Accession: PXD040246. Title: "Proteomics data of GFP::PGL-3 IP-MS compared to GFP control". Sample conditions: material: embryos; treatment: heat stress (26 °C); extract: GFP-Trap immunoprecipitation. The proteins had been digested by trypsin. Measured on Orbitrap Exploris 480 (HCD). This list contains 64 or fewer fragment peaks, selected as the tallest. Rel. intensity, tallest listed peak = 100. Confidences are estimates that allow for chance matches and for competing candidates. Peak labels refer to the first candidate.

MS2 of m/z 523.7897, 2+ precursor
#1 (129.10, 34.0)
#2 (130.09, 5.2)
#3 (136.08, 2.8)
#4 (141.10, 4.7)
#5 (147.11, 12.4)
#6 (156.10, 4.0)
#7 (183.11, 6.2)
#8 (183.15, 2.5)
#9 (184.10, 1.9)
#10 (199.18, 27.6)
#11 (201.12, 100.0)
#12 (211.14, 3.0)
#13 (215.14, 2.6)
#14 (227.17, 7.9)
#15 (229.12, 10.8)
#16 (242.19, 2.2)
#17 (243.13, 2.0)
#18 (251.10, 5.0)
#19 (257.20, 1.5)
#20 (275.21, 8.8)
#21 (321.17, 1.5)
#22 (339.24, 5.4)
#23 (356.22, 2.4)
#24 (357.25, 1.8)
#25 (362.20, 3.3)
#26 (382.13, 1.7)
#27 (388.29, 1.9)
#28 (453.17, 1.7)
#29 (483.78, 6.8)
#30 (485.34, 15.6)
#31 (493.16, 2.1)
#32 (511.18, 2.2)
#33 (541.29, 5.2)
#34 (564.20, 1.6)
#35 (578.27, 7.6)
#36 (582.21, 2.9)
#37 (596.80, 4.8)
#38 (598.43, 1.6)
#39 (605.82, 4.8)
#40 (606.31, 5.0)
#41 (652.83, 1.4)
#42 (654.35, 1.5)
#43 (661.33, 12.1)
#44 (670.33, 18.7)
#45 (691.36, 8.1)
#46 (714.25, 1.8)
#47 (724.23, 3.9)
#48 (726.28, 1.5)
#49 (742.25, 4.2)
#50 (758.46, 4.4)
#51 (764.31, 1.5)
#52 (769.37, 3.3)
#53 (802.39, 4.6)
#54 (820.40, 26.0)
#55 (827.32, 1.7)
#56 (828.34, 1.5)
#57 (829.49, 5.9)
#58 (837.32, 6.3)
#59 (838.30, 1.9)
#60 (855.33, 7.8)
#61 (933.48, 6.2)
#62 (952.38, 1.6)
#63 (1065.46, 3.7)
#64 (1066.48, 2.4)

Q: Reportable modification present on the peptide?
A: No, none to report.

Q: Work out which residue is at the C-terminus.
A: Lysine (K)

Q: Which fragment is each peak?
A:
* 147.11 = y1
* 362.20 = y3
* 578.27 = y5
* 691.36 = y6
* 820.40 = y7
* 933.48 = y8
* 227.17 = b2
* 356.22 = b3
* 129.10 = y1-H2O
* 130.09 = y1-NH3
* 802.39 = y7-H2O
* 199.18 = a2

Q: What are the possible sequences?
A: IIELSENTK
Confidence in the match: 99%
Next best: none

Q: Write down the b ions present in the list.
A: b2 and b3.